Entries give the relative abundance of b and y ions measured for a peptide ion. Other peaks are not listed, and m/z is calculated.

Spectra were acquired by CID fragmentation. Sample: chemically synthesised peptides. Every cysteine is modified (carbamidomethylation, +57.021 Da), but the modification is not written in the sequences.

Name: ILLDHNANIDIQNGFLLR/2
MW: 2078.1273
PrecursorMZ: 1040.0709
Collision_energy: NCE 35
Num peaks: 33
401.287 5 y3
455.286 1 b4
548.355 4 y4
592.345 13 b5
605.377 28 y5
706.388 15 b6
719.420 16 y6
744.402 2 y13++
777.425 15 b7
812.931 68 y14++
847.478 28 y7
870.445 24 y15++
891.468 16 b8
926.987 100 y16++
960.562 62 y8
983.529 4 y17++
1004.552 37 b9
1075.589 50 y9
1119.579 50 b10
1188.674 17 y10
1232.663 19 b11
1302.716 28 y11
1360.722 12 b12
1373.754 34 y12
1474.765 5 b13
1487.797 34 y13
1531.786 2 b14
1624.855 3 y14
1678.855 5 b15
1739.882 4 y15
1791.939 3 b16
1852.966 1 y16
1905.023 5 b17

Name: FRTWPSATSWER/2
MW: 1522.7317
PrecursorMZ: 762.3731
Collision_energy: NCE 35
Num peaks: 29
304.162 16 y2
375.182 2 y6++
388.198 8 b6++
405.224 8 b3
418.698 2 y7++
423.716 1 b7++
467.225 5 y8++
474.240 3 b8++
490.241 13 y3
517.756 3 b9++
560.265 5 y9++
577.273 7 y4
591.304 17 b4
610.788 3 y10++
675.317 5 b11++
678.321 11 y5
688.357 5 b5
688.839 12 y11++
749.358 12 y6
775.389 4 b6
836.390 9 y7
846.426 11 b7
933.442 100 y8
947.473 11 b8
1034.505 12 b9
1119.522 21 y9
1220.569 53 y10
1349.627 47 b11
1376.671 2 y11

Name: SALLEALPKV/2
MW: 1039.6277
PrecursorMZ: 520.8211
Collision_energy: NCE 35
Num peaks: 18
159.076 3 b2
246.181 6 y2
272.160 20 b3
343.234 100 y3
385.245 15 b4
441.787 39 y8++
456.318 32 y4
462.282 16 b9++
477.305 2 y9++
514.287 1 b5
527.355 14 y5
585.324 32 b6
656.398 48 y6
698.408 80 b7
769.482 39 y7
795.461 7 b8
882.566 22 y8
923.556 10 b9